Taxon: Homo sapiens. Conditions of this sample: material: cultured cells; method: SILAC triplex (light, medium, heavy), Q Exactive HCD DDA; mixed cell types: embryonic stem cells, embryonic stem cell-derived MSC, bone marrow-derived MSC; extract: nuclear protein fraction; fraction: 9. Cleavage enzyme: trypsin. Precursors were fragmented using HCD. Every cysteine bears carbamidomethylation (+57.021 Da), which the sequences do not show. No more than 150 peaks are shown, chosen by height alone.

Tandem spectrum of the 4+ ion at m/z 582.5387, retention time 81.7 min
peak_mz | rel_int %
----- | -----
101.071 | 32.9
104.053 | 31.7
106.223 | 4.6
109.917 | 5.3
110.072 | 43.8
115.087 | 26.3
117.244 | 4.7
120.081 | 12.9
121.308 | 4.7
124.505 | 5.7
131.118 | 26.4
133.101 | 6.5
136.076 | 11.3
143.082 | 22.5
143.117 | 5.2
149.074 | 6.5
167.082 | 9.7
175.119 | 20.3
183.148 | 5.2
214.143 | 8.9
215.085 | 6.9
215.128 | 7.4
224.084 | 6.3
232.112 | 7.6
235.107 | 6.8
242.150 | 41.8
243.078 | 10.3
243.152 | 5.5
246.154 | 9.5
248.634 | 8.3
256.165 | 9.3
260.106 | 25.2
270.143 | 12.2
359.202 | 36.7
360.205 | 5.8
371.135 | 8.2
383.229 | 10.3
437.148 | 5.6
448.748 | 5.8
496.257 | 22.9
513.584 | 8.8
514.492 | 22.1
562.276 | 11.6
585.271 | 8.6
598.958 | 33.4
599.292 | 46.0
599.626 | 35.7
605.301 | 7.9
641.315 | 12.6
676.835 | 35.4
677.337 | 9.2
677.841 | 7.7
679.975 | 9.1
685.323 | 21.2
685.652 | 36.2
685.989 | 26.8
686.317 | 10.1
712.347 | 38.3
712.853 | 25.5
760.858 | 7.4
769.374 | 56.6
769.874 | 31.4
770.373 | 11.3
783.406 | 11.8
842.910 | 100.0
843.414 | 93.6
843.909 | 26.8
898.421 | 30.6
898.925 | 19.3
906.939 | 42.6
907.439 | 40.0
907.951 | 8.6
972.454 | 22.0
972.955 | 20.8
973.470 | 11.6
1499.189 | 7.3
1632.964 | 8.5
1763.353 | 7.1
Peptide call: AALQMQFNAAERETNGVHPSR
How sure: 0.99
Theoretical neutral mass: 2326.1237 Da | Precursor mass error: +0.9 ppm | Matched intensity: 66% | Backbone bonds with an ion: 12 of 20 | Protein: Palladin (PALLD, Q8WX93) | Protein positions: 597-617 | Measured neutral mass: 2326.126 Da
Annotation:
842.910,y15^2
843.414,y15^2 isotope
769.374,y14^2
110.072,imm(H)
906.939,y16^2
242.150,int(LQ)
907.439,y16^2 isotope
712.347,y13^2
359.202,y3
676.835,y12^2
101.071,imm(Q)
104.053,imm(M)
769.874,y14^2 isotope
898.421,y16-17^2
843.909,y15^2 2nd isotope
115.087,a2
712.853,y13^2 isotope
260.106,int(QM)
496.257,y4
143.082,b2
972.454,y17^2
972.955,y17^2 isotope
175.119,y1
898.925,y16-17^2 isotope
120.081,imm(F)
641.315,y11^2
562.276,y15^3
770.373,y14^2 2nd isotope
256.165,b3
677.337,y12^2 isotope
248.634,y4^2
677.841,y12^2 2nd isotope
232.112,int(QM-28)
760.858,y14-17^2
360.205,y3 isotope
243.152,int(LQ) isotope